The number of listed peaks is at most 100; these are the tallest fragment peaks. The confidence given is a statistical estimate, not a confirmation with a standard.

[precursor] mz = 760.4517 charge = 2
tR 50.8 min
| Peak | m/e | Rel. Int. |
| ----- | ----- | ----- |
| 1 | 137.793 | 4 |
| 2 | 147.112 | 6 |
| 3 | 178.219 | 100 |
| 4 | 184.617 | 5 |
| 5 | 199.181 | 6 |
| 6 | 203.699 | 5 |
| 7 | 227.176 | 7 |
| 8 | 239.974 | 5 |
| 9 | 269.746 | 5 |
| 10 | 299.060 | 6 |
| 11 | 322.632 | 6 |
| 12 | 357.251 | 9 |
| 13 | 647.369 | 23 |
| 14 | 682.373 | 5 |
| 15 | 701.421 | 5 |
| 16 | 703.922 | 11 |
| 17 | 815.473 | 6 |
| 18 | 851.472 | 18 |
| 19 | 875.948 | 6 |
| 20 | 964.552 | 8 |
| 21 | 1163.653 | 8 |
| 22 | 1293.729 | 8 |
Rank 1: LLSK[GG]IHNVGSPLK 99%
Molecular formula: C68H118N20O19; Precursor error: +0.4 ppm; Explained intensity: 35%; Protein match: DNA mismatch repair protein Msh6 (MSH6, P52701); Location: 821-833; Organism: Homo sapiens; Neutral mass: 1518.889 Da; Residues whose order the peaks leave open: S3-K4, H6-S10, P11-L12
Matched peaks:
y1	147.112
y3	357.251
y8	851.472
y9	964.552
y11	1293.729
y11 2+	647.369
b2	227.176
b10	1163.653
a2	199.181

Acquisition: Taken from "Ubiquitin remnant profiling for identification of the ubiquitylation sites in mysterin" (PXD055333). The origin of the sample is Homo sapiens. The peptides come from proteins digested with trypsin. Precursors were fragmented using HCD; instrument: Orbitrap Fusion Lumos.